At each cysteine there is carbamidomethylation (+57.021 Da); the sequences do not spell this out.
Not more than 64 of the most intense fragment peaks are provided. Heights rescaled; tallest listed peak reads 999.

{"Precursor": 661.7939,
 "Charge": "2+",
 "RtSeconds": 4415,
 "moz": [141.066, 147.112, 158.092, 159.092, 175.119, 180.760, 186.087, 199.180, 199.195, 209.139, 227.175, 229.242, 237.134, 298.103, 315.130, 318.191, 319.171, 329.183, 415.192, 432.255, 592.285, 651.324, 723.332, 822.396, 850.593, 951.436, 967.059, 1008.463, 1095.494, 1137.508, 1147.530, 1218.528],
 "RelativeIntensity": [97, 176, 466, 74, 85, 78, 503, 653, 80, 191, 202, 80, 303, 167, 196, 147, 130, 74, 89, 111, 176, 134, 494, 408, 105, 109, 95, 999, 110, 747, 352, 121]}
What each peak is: y9 1008.463; y10 1137.508; b2 186.087; y6 723.332; a2 158.092; y7 822.396; b3 315.130; y5 592.285; b3-NH3 298.103; y3 319.171; y4 432.255; y8 951.436; y1 175.119
Putative peptide: NAEGEVMCIGSR
How sure: 0.99
Calculated mass: 1321.5755 Da; Precursor error: -1.7 ppm; Intensity explained: 59%; Bond coverage: 9 of 11; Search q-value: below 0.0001; Protein: Isoleucine--tRNA ligase (ileS, Q6MKX0); Location: 476-487; Taxon: Bdellovibrio bacteriovorus; Observed mass: 1321.573 Da; Stretches of unproven order: N1-A2, G10-S11

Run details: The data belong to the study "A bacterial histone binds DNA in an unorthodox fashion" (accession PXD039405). Recorded for this sample: organism: Bdellovibrio bacteriovorus; material: cells; extract: whole cell extract; method: Q Exactive, HCD, 120 min gradient. Proteins were proteolysed with trypsin. The spectra were recorded with HCD fragmentation.